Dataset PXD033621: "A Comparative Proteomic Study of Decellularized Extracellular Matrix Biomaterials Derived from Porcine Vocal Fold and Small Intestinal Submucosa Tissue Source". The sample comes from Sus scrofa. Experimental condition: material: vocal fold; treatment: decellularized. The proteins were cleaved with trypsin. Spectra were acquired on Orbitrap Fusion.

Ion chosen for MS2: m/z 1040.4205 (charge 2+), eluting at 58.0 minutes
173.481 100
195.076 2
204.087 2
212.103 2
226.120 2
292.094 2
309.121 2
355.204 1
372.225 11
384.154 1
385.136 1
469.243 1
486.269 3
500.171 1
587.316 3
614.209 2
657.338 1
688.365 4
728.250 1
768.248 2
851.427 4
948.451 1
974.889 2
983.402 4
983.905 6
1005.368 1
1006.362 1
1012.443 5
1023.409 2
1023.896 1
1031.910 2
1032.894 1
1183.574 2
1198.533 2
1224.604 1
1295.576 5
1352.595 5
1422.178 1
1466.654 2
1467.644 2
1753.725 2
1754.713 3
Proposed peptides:
- NPDGDDNGPWC[Carboxymethyl]YTTNPQK - 0.99
Theoretical neutral mass: 2078.8276 Da | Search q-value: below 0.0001 | Observed mass: 2078.826 Da
Interpreted peaks: 195.076 (b2-NH3), 212.103 (b2), 309.121 (b3-H2O), 372.225 (y3), 384.154 (b4), 385.136 (internal-PDGD), 469.243 (y4-NH3), 486.269 (y4), 587.316 (y5), 614.209 (b6), 688.365 (y6), 728.250 (b7), 768.248 (b8-NH3), 851.427 (y7), 974.889 (y17-NH3^2), 983.402 (y17^2), 983.905 (y17^2 iso1), 1012.443 (y8), 1031.910 (parent-NH3^2), 1198.533 (y9), 1295.576 (y10), 1352.595 (y11), 1466.654 (y12), 1753.725 (y15)